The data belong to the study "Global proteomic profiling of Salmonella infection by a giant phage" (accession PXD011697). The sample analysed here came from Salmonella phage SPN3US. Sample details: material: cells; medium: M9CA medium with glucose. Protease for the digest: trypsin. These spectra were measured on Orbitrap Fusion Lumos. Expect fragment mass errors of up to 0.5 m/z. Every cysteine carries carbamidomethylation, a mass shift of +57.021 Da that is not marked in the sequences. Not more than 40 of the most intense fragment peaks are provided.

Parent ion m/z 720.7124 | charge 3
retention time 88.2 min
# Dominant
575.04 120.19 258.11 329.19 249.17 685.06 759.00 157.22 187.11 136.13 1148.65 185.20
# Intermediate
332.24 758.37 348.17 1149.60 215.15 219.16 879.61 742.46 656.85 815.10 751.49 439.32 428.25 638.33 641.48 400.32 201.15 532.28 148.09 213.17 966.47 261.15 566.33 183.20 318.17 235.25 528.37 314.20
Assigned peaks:
m/z 120.19: immonium F
m/z 136.13: immonium Y
m/z 157.22: a2 or y1-H2O
m/z 185.20: b2
m/z 215.15: y2-NH3
m/z 314.20: b3-H2O
m/z 329.19: y3
m/z 332.24: b3
m/z 400.32: y4
m/z 528.37: y5
m/z 532.28: b5
m/z 575.04: y11²⁺
m/z 641.48: y6 or b12²⁺
m/z 685.06: y13²⁺
m/z 742.46: y7
m/z 751.49: b14-H2O²⁺
m/z 758.37: y14²⁺
m/z 815.10: y15²⁺
m/z 879.61: y8 or y16²⁺
m/z 1148.65: y11
m/z 1149.60: y11 isotope
Ranking:
- ALFAEIFGYPATHTIQAPGR (99%)
Chemical formula: C101H150N26O27 | Theoretical neutral mass: 2159.1164 Da | Precursor mass error: -0.5 ppm | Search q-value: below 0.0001